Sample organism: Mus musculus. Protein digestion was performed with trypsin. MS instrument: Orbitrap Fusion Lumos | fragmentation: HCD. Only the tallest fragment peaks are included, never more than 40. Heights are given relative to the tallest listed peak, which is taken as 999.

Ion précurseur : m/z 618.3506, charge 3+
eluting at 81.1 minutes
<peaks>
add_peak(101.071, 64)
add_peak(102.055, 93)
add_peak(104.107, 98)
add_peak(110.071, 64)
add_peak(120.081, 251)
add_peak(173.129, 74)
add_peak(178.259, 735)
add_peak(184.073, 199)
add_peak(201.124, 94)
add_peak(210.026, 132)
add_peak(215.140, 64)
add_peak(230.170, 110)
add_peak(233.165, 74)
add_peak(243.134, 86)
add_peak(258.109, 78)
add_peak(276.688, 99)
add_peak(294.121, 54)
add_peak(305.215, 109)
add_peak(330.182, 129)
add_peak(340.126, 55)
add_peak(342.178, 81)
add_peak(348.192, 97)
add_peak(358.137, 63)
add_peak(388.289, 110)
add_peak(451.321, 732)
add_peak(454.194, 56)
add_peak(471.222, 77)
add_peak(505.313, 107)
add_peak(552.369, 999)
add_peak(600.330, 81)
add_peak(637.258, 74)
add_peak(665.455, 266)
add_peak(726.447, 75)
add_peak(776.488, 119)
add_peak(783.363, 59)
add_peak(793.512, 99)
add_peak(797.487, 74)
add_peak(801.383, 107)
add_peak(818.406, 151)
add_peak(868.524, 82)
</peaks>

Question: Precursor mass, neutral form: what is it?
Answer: 1852.030 Da, which is the difference m/z − 1.00728 multiplied by 3.

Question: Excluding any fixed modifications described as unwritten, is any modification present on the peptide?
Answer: Yes, this peptide has a TMTpro tag on K13.

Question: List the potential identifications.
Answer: ISFLENNLEQLTK[TMTpro]
Estimated confidence: confident

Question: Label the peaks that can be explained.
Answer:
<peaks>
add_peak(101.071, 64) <immonium Q>
add_peak(102.055, 93) <immonium E>
add_peak(104.107, 98) <none>
add_peak(110.071, 64) <none>
add_peak(120.081, 251) <immonium F>
add_peak(173.129, 74) <a2+>
add_peak(178.259, 735) <none>
add_peak(184.073, 199) <none>
add_peak(201.124, 94) <b2+>
add_peak(210.026, 132) <none>
add_peak(215.140, 64) <int. LT>
add_peak(230.170, 110) <none>
add_peak(233.165, 74) <none>
add_peak(243.134, 86) <int. LE>
add_peak(258.109, 78) <int. EQ>
add_peak(276.688, 99) <y2++>
add_peak(294.121, 54) <none>
add_peak(305.215, 109) <cleaved tag>
add_peak(330.182, 129) <b3-H2O+>
add_peak(340.126, 55) <int. ENN-H2O>
add_peak(342.178, 81) <int. NNL>
add_peak(348.192, 97) <b3+>
add_peak(358.137, 63) <int. ENN>
add_peak(388.289, 110) <none>
add_peak(451.321, 732) <y1+>
add_peak(454.194, 56) <none>
add_peak(471.222, 77) <int. LENN>
add_peak(505.313, 107) <none>
add_peak(552.369, 999) <y2+>
add_peak(600.330, 81) <none>
add_peak(637.258, 74) <none>
add_peak(665.455, 266) <y3+>
add_peak(726.447, 75) <none>
add_peak(776.488, 119) <y4-NH3+>
add_peak(783.363, 59) <none>
add_peak(793.512, 99) <y4+>
add_peak(797.487, 74) <none>
add_peak(801.383, 107) <b7-NH3+>
add_peak(818.406, 151) <b7+>
add_peak(868.524, 82) <none>
</peaks>